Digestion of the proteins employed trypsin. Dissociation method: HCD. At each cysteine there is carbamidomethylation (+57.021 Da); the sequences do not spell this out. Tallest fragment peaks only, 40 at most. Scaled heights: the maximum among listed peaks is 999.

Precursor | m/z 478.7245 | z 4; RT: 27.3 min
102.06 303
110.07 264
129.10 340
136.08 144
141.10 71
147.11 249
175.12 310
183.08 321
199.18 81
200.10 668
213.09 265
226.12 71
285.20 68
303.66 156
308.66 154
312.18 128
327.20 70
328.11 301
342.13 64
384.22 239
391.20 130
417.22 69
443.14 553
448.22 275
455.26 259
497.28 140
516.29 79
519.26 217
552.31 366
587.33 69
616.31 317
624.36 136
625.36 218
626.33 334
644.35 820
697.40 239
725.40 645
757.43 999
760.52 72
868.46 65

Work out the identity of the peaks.
Imm-E: 102.06
y1-H2O+: 129.10
y1+: 147.11
int PAG: 226.12
b2+: 285.20
y6++: 308.66
y3-CH4SO+: 327.20
int PDD: 328.11
int PDE: 342.13
y4-CH4SO+: 384.22
y3+: 391.20
int PDDD: 443.14
y4+: 448.22
y5-CH4SO+: 455.26
b4+: 497.28
y5+: 519.26
y6-CH4SO+: 552.31
y6+: 616.31
b5+: 626.33
a6+: 697.40
b6+: 725.40

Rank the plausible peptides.
KRPDEVPDDDEPAGPM[+15.9949]K 0.99

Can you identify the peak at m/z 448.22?
The peak at m/z 448.22 belongs to y4+, i.e. the last 4 residues (GPMK), charge 1+.

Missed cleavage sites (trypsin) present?
It contains 1, located after K1.

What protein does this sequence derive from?
Neuroplastin (NPTN, Q9Y639, Homo sapiens), residues 364 to 380.

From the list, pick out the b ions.
b2, b4, b5 and b6.